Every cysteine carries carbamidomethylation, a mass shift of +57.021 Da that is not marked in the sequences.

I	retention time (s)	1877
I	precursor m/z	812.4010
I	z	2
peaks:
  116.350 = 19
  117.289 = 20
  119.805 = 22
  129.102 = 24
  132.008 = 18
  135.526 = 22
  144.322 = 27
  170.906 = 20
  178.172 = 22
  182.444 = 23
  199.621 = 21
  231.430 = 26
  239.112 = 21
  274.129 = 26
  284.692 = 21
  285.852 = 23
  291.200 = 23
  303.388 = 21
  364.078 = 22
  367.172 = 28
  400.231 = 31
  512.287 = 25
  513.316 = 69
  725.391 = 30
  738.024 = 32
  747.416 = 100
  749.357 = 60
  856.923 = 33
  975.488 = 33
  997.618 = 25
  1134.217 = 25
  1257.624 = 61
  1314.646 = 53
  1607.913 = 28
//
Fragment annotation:
y4	513.316
y11	1257.624
y12	1314.646
y8	975.488
y3	400.231
y6	725.391
b4	367.172
Assignment: ATHGPGQSYPDLPQR (fairly high)
Elemental formula: C70H106N22O23
Calculated monoisotopic mass: 1622.7801 Da
Intensity explained: 29%
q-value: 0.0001
Taxon: Sparus aurata
Order taken from the database: A1-H3, P5-Q7, S8-Y9, P10-D11, P13-R15

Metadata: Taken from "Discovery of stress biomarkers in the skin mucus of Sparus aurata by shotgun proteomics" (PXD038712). The sample derives from Sparus aurata. Enzymatic digestion was performed using trypsin. MS/MS acquired on Q Exactive.